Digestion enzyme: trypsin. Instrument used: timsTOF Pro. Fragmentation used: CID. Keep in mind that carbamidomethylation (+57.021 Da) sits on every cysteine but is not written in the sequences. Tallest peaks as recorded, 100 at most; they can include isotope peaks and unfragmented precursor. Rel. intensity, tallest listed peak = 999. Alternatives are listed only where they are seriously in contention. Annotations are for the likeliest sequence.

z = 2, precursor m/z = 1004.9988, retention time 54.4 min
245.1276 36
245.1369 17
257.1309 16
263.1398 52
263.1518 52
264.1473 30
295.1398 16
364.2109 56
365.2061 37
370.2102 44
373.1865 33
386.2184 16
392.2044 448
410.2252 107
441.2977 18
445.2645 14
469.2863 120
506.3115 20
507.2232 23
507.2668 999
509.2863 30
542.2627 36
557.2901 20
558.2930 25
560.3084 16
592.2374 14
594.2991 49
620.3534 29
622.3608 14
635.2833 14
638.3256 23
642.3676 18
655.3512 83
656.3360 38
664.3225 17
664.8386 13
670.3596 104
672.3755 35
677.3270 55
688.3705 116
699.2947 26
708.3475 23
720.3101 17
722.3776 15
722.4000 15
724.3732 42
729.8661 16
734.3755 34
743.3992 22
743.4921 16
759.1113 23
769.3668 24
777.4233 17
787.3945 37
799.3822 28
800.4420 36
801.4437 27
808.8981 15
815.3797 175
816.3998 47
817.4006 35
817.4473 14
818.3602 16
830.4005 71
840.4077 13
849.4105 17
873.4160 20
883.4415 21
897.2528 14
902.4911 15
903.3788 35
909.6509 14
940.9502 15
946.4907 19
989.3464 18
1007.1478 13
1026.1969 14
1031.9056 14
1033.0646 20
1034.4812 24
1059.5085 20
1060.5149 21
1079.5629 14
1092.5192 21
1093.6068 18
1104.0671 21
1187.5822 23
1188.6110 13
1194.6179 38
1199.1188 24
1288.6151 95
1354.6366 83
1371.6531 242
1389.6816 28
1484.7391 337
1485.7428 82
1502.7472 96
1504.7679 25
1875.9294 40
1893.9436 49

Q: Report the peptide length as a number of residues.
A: 17 residues in total.

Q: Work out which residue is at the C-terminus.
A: The residue is proline (P).

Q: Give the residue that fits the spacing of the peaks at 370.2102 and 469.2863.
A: The residue mass of valine (V) is 99.0684, which matches the gap of 99.0761.

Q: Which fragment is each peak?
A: 263.1398 -> y2, 507.2668 -> y4, 620.3534 -> y5, 1194.6179 -> y10, 370.2102 -> b3, 469.2863 -> b4, 655.3512 -> b6, 815.3797 -> b7, 1059.5085 -> b9, 1187.5822 -> b10, 1288.6151 -> b11, 1389.6816 -> b12, 1502.7472 -> b13, 1893.9436 -> b16, 392.2044 -> y3-H2O, 1079.5629 -> y9-H2O, 509.2863 -> b5-NH3, 638.3256 -> b6-NH3, 1371.6531 -> b12-H2O, 1484.7391 -> b13-H2O, 1875.9294 -> b16-H2O, 688.3705 -> internal-PFQTTI, 1060.5149 -> b9 isotope, 1485.7428 -> b13-H2O isotope

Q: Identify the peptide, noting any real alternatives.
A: IQQVGECPFQTTIPFFP [99%]

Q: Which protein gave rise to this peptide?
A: 2S seed storage protein 2 (AT2S2, P15458), residues 152 to 168 (not unique: other genes encoding it, 2).

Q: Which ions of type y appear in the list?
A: y2, y4, y5 and y10.